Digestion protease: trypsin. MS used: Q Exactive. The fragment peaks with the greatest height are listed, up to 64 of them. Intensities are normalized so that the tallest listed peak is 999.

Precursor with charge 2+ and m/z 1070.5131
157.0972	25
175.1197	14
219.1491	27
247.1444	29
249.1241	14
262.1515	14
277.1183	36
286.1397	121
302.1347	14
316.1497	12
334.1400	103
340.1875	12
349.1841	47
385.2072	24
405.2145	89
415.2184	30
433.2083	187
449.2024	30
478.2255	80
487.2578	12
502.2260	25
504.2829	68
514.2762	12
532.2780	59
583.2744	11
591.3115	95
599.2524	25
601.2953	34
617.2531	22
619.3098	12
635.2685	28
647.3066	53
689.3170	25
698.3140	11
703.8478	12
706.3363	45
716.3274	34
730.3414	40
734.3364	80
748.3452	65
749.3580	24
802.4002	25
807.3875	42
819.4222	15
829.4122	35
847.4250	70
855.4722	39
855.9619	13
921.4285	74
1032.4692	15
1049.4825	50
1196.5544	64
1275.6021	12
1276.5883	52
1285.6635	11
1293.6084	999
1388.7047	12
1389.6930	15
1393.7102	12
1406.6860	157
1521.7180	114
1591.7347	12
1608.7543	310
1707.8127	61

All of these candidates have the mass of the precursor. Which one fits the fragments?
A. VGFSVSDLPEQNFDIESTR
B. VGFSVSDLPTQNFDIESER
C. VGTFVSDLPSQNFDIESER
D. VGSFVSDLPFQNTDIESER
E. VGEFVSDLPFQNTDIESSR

E - VGEFVSDLPFQNTDIESSR. Totals of matched b and y ions: 2 for A, 3 for B, 8 for C, 3 for D and 24 for E.

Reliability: high
Peaks accounted for:
157.0972	b2
175.1197	y1
219.1491	internal-FV-CO
247.1444	internal-FV
249.1241	internal-EF-CO
262.1515	y2
277.1183	internal-EF
286.1397	b3
302.1347	internal-VSD
316.1497	internal-SDL
334.1400	internal-GEF
349.1841	y3
405.2145	a4
415.2184	internal-VSDL
433.2083	b4
449.2024	internal-FVSD
478.2255	y4
504.2829	a5
532.2780	b5
591.3115	y5
601.2953	b6-H2O
619.3098	b6
647.3066	y11 2+
689.3170	y6-NH3
703.8478	y12 2+
706.3363	y6
716.3274	b7-H2O
734.3364	b7
807.3875	y7
819.4222	a8
829.4122	b8-H2O
847.4250	b8
921.4285	y8
1032.4692	y9-NH3
1049.4825	y9
1196.5544	y10
1275.6021	y11-H2O
1276.5883	y11-NH3
1293.6084	y11
1406.6860	y12
1521.7180	y13
1591.7347	y14-NH3
1608.7543	y14
1707.8127	y15